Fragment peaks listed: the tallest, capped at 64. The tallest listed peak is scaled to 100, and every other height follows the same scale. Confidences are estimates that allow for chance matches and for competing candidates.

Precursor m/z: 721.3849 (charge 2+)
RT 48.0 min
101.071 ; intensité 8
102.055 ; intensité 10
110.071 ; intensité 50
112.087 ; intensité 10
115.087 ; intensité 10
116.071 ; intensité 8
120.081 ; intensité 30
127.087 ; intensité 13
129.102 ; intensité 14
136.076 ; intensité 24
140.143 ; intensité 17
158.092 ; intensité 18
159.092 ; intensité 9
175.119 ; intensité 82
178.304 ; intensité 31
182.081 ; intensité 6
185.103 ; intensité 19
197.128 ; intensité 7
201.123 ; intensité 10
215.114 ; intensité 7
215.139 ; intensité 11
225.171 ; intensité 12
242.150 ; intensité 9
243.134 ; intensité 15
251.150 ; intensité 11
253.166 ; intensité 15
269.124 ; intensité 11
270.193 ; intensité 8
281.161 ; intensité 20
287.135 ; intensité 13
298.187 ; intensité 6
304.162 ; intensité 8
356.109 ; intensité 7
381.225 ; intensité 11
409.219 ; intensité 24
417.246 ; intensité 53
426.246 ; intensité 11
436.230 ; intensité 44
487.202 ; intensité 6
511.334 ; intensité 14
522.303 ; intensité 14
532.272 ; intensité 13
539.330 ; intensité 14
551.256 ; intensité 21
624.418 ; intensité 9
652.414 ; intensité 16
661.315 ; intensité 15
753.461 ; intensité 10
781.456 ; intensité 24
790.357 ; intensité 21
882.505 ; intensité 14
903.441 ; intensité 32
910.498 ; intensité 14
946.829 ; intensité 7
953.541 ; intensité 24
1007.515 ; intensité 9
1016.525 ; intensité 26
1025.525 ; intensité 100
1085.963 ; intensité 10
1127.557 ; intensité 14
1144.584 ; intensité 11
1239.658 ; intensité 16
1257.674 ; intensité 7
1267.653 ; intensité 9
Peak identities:
101.07,imm(Q)
102.06,imm(E)
112.09,imm(R-NH3)
158.09,y1-NH3
175.12,y1
185.10,b1
215.14,internal-LE-CO
242.15,internal-IQ
243.13,internal-LE
270.19,a2
281.16,b2-NH3
287.14,y2-NH3
298.19,b2
304.16,y2
409.22,b3-NH3
417.25,y3
426.25,b3
487.20,internal-LEED
511.33,a4
522.30,b4-NH3
532.27,y4
539.33,b4
624.42,a5
652.41,b5
661.32,y5
753.46,a6
781.46,b6
790.36,y6
882.51,a7
903.44,y7
910.50,b7
1007.52,b8-H2O
1016.53,y8
1025.53,b8
1127.56,y9-NH3
1144.58,y9
1239.66,y10-H2O
1257.67,y10
1267.65,b10
Leading candidate: (fo)-RIQLLEEDLER (highly likely)
Formula: C61H104N18O22
Intensity explained: 64%
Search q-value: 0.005
Precursor neutral mass: 1440.755 Da
Order not fixed by the main ion series: none

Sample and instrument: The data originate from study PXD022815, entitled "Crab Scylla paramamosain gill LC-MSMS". The origin of the sample is Scylla paramamosain. For digestion, trypsin was used. Fragmentation by HCD; spectra measured on Orbitrap Fusion Lumos.